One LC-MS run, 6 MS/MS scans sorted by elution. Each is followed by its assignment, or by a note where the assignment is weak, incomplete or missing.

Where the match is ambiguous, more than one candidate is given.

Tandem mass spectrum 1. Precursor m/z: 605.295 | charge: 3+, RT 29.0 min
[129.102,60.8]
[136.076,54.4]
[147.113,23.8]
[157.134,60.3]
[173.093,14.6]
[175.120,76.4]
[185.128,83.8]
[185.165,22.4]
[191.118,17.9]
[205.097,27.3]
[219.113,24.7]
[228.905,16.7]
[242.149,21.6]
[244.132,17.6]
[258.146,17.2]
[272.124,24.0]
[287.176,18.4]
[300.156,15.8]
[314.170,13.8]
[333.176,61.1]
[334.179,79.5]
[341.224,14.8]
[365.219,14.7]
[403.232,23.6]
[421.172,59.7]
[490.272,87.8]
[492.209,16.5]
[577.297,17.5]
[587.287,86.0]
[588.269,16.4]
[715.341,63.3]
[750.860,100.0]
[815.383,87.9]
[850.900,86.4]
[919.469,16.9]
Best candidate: IAEAGYGESYVRDVER - strong, 90%
PTMs: none; Elemental formula: C78H120N22O28; Theoretical neutral mass: 1812.8642 Da; Matched intensity: 58%; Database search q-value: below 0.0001; Protein match: Methyl-accepting chemotaxis protein (CCNA_02402, A0A0H3CAJ9); Protein's organism: Caulobacter vibrioides
Marked peaks:
[129.102,60.8] [unknown]
[136.076,54.4] [immonium Y]
[147.113,23.8] [unknown]
[157.134,60.3] [a2]
[173.093,14.6] [unknown]
[175.120,76.4] [y1]
[185.128,83.8] [b2]
[185.165,22.4] [unknown]
[191.118,17.9] [unknown]
[205.097,27.3] [unknown]
[219.113,24.7] [unknown]
[228.905,16.7] [unknown]
[242.149,21.6] [unknown]
[244.132,17.6] [unknown]
[258.146,17.2] [unknown]
[272.124,24.0] [AEA internal]
[287.176,18.4] [unknown]
[300.156,15.8] [unknown]
[314.170,13.8] [b3]
[333.176,61.1] [unknown]
[334.179,79.5] [unknown]
[341.224,14.8] [unknown]
[365.219,14.7] [unknown]
[403.232,23.6] [y3]
[421.172,59.7] [EAGY internal]
[490.272,87.8] [unknown]
[492.209,16.5] [unknown]
[577.297,17.5] [unknown]
[587.287,86.0] [b6-H2O]
[588.269,16.4] [unknown]
[715.341,63.3] [y12^2+]
[750.860,100.0] [y13^2+]
[815.383,87.9] [y14^2+]
[850.900,86.4] [y15^2+]
[919.469,16.9] [y7-NH3]

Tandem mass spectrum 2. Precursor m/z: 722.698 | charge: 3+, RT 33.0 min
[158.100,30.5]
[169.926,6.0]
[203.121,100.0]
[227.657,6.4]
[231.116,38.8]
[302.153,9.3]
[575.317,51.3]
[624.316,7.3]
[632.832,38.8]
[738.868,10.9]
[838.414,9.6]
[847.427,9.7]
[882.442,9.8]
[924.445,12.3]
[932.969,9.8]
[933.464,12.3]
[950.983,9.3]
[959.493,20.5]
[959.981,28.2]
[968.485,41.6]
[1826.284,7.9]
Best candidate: MVATAAEIDDRPSAFRYPR - strong, 90%
PTMs: none; Elemental formula: C94H148N28O29S; Theoretical neutral mass: 2165.0688 Da; Matched intensity: 76%; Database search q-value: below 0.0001; Protein match: 1-deoxy-D-xylulose-5-phosphate synthase (dxs, B8GXC4); Protein's organism: Caulobacter vibrioides
Marked peaks:
[158.100,30.5] [unknown]
[169.926,6.0] [unknown]
[203.121,100.0] [a2]
[227.657,6.4] [unknown]
[231.116,38.8] [b2]
[302.153,9.3] [b3]
[575.317,51.3] [y9^2+]
[624.316,7.3] [y10-NH3^2+]
[632.832,38.8] [y10^2+]
[738.868,10.9] [unknown]
[838.414,9.6] [y14-NH3^2+]
[847.427,9.7] [unknown]
[882.442,9.8] [y15^2+]
[924.445,12.3] [unknown]
[932.969,9.8] [y16^2+]
[933.464,12.3] [y16^2+ M+1]
[950.983,9.3] [unknown]
[959.493,20.5] [unknown]
[959.981,28.2] [y17-NH3^2+]
[968.485,41.6] [y17^2+]
[1826.284,7.9] [unknown]

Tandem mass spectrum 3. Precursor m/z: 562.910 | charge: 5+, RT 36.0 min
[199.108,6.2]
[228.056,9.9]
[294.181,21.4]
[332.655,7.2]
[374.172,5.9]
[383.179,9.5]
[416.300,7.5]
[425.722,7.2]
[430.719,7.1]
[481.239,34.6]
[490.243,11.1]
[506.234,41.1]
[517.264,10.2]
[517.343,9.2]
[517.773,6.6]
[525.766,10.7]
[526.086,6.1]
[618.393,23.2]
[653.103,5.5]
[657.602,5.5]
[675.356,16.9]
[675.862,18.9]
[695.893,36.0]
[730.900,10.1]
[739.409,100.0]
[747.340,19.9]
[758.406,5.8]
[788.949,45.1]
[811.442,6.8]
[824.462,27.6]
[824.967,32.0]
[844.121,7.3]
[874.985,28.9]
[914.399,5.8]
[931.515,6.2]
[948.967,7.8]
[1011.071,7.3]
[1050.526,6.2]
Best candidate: AIPTGVDHGTITAVSGGRPYEITTLRK - strong, 90%
PTMs: none; Elemental formula: C123H204N36O39; Theoretical neutral mass: 2809.5086 Da; Matched intensity: 52%; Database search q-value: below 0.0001; Protein match: Poly(A) polymerase/tRNA-nucleotidyltransferase (CCNA_00413, A0A0H3C6S6); Protein's organism: Caulobacter vibrioides
Marked peaks:
[199.108,6.2] [PT internal]
[228.056,9.9] [unknown]
[294.181,21.4] [unknown]
[332.655,7.2] [unknown]
[374.172,5.9] [unknown]
[383.179,9.5] [unknown]
[416.300,7.5] [y3]
[425.722,7.2] [unknown]
[430.719,7.1] [unknown]
[481.239,34.6] [unknown]
[490.243,11.1] [unknown]
[506.234,41.1] [unknown]
[517.264,10.2] [unknown]
[517.343,9.2] [y4]
[517.773,6.6] [unknown]
[525.766,10.7] [unknown]
[526.086,6.1] [y25^5+]
[618.393,23.2] [y5]
[653.103,5.5] [unknown]
[657.602,5.5] [unknown]
[675.356,16.9] [unknown]
[675.862,18.9] [unknown]
[695.893,36.0] [y12^2+]
[730.900,10.1] [y13-NH3^2+]
[739.409,100.0] [y13^2+]
[747.340,19.9] [unknown]
[758.406,5.8] [unknown]
[788.949,45.1] [y14^2+]
[811.442,6.8] [unknown]
[824.462,27.6] [y15^2+]
[824.967,32.0] [y15^2+ M+1]
[844.121,7.3] [unknown]
[874.985,28.9] [y16^2+]
[914.399,5.8] [unknown]
[931.515,6.2] [unknown]
[948.967,7.8] [unknown]
[1011.071,7.3] [unknown]
[1050.526,6.2] [unknown]

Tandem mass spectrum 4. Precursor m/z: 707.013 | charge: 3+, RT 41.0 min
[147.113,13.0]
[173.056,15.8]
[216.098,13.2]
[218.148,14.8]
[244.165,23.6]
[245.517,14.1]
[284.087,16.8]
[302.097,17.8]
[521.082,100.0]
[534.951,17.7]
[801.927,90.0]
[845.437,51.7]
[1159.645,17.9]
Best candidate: DGEQSPGASMSLEEKLELAK - strong, 90%
PTMs: none; Elemental formula: C88H147N23O35S; Theoretical neutral mass: 2118.0151 Da; Matched intensity: 62%; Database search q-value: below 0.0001; Protein match: 2-isopropylmalate synthase (leuA, B8H607); Protein's organism: Caulobacter vibrioides
Marked peaks:
[147.113,13.0] [y1]
[173.056,15.8] [b2]
[216.098,13.2] [QS internal]
[218.148,14.8] [y2]
[244.165,23.6] [unknown]
[245.517,14.1] [unknown]
[284.087,16.8] [b3-H2O]
[302.097,17.8] [b3]
[521.082,100.0] [unknown]
[534.951,17.7] [unknown]
[801.927,90.0] [y15^2+]
[845.437,51.7] [y16^2+]
[1159.645,17.9] [y10]

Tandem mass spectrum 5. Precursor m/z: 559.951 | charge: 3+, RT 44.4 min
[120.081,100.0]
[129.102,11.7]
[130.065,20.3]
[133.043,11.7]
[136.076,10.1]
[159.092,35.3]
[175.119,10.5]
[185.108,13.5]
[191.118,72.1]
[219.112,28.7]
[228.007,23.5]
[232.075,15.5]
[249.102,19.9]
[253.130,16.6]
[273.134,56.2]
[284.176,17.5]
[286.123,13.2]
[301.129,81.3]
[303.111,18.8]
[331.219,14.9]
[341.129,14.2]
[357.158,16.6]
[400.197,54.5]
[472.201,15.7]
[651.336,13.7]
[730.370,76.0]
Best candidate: AFGTVGLAEEAWDRR - strong, 90%
PTMs: none; Elemental formula: C74H112N22O23; Theoretical neutral mass: 1676.8271 Da; Matched intensity: 45%; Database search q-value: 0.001; Protein match: ABC transporter, ATP-binding protein (CCNA_01586, A0A0H3C8C0); Protein's organism: Caulobacter vibrioides
Marked peaks:
[120.081,100.0] [immonium F]
[129.102,11.7] [unknown]
[130.065,20.3] [unknown]
[133.043,11.7] [unknown]
[136.076,10.1] [unknown]
[159.092,35.3] [immonium W]
[175.119,10.5] [y1]
[185.108,13.5] [unknown]
[191.118,72.1] [a2]
[219.112,28.7] [b2]
[228.007,23.5] [unknown]
[232.075,15.5] [unknown]
[249.102,19.9] [unknown]
[253.130,16.6] [unknown]
[273.134,56.2] [unknown]
[284.176,17.5] [unknown]
[286.123,13.2] [unknown]
[301.129,81.3] [unknown]
[303.111,18.8] [unknown]
[331.219,14.9] [y2]
[341.129,14.2] [unknown]
[357.158,16.6] [unknown]
[400.197,54.5] [unknown]
[472.201,15.7] [unknown]
[651.336,13.7] [y11^2+]
[730.370,76.0] [y13^2+]

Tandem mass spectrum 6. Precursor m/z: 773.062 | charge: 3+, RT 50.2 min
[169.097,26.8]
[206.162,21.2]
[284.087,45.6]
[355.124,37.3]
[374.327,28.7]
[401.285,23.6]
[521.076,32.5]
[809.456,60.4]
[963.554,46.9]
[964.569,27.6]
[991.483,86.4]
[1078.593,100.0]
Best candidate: KQDGIPAVPATM(ox)TPWQEIYR - weak, 60%; or something unlisted - weak, 40%
Marked peaks:
[169.097,26.8] [PA internal]
[206.162,21.2] [unknown]
[284.087,45.6] [unknown]
[355.124,37.3] [unknown]
[374.327,28.7] [unknown]
[401.285,23.6] [unknown]
[521.076,32.5] [unknown]
[809.456,60.4] [b8]
[963.554,46.9] [unknown]
[964.569,27.6] [unknown]
[991.483,86.4] [y7]
[1078.593,100.0] [b11]

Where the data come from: Species: Caulobacter vibrioides. The sample: strain: NA1000 derivative; material: cells; extract: anti-FLAG co-immunoprecipitation after formaldehyde crosslinking. The digestion used trypsin. How were the spectra acquired? On Q Exactive Plus, using HCD.